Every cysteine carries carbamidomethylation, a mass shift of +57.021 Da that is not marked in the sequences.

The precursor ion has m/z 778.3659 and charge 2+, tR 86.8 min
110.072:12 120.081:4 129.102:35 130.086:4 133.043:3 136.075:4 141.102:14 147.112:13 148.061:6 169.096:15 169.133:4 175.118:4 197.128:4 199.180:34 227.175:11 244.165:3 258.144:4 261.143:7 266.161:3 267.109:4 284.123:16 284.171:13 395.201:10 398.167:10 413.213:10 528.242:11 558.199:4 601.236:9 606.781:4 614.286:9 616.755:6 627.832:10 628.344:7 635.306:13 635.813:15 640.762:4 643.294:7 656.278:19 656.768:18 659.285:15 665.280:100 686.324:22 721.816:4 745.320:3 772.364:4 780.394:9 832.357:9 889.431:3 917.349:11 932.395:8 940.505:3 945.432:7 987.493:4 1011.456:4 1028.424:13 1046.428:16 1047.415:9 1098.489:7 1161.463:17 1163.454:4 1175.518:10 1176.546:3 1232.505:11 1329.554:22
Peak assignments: y_1 +K (147.112); y_2 +H (284.171); y_3 +E (413.213); y_4 +D (528.242); y_5 +M (659.285); y_6 +I (772.364); y_7 +C (932.395); y_8 +N (1046.428); y_9 +D (1161.463); y_10 +A (1232.505); y_10 2+ (616.755); y_11 +P (1329.554); y_11 2+ (665.280); y_12 2+ +L (721.816); b_2 +LL (227.175); y_1-H2O (129.102); y_1-NH3 (130.086); y_2-H2O (266.161); y_3-H2O (395.201); y_8-H2O (1028.424); y_11-H2O 2+ (656.278); y_11-NH3 2+ (656.768); b_9-NH3 (1011.456); a_2 (199.180); PA-CO internal (141.102); PA internal (169.096); EH internal (267.109); PAD internal (284.123); PADN internal (398.167); PADNC internal (558.199); H immonium (110.072); C(cam) immonium (133.043)
Best match: LLPADNCIMDEHK
Confidence in the match: 0.99
Mods: only the fixed ones
Formula: C65H106N18O22S2
Cleavages seen: 12 of 12
Protein: THO complex subunit 2 (THOC2, Q8NI27)
Residues: 288-300
Order not shown by the fragments: none

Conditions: The sample was prepared from Homo sapiens. Sample details: strain: K562; treatment: none (nuclear proteome); extract: nuclear extract, FASP digest; method: label-free, SAX fractionation; fraction: SAX pH 8. How were the ions fragmented? By HCD.